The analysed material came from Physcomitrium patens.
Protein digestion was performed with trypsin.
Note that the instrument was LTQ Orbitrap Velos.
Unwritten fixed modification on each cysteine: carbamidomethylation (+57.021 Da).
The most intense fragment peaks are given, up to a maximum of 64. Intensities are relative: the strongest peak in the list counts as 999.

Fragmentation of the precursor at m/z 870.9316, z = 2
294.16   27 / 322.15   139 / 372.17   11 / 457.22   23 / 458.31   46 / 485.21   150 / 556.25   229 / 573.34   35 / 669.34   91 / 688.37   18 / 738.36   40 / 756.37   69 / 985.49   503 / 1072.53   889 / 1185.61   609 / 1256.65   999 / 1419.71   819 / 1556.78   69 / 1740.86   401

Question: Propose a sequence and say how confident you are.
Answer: (ac)-AAHYAISPAEDDAVIR [0.99]

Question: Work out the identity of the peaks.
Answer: {"y4": 458.31, "y5": 573.34, "y6": 688.37, "y9": 985.49, "y10": 1072.53, "y11": 1185.61, "y12": 1256.65, "y13": 1419.71, "y14": 1556.78, "b3": 322.15, "b4": 485.21, "b5": 556.25, "b6": 669.34, "b7": 756.37, "b7-H2O": 738.36, "a3": 294.16, "a4": 457.22, "precursor": 1740.86, "int(AHY)": 372.17}

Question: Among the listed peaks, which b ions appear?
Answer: b3, b4, b5, b6 and b7.

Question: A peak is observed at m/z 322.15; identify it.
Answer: m/z 322.15 is b3: the first 3 residues (AAH), charge 1+.